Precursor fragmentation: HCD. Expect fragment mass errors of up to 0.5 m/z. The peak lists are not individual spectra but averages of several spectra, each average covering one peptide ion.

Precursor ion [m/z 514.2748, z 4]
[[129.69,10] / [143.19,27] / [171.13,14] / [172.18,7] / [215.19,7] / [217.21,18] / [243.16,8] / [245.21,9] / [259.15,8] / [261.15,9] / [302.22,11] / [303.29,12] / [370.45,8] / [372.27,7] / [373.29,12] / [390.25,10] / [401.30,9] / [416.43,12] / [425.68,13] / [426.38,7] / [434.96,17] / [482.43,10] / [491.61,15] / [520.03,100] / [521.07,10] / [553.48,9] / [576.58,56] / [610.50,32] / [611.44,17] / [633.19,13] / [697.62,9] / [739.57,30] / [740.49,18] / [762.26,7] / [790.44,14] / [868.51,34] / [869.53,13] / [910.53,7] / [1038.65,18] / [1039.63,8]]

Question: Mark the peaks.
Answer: 303.29 (y(2)), 416.43 (y(3)), 553.48 (y(4)), 610.50 (y(5)), 739.57 (y(6)), 370.45 (y(6)++), 868.51 (y(7)), 434.96 (y(7)++), 491.61 (y(8)++), 1038.65 (y(9)), 520.03 (y(9)++), 576.58 (y(10)++), 633.19 (y(11)++), 697.62 (y(12)++), 762.26 (y(13)++), 245.21 (b(2)), 302.22 (b(3)), 401.30 (b(4)), 790.44 (b(7)), 217.21 (a(2)), 373.29 (a(4)), 611.44 (y(5) M+1), 740.49 (y(6) M+1), 869.53 (y(7) M+1), 1039.63 (y(9) M+1)

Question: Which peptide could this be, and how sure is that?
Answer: MLGVMEELLGLEEGHIRK (99%)

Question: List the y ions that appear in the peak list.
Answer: y2, y3, y4, y5, y6, y7, y8, y9, y10, y11, y12 and y13.

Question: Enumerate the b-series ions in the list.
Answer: b2, b3, b4 and b7.

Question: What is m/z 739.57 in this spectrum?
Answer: The ion observed at m/z 739.57 is y(6). It represents the last 6 residues (EGHIRK), charge 1+.

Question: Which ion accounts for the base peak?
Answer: The peak at m/z 520.03 belongs to y(9)++, i.e. the last 9 residues (GLEEGHIRK), charge 2+.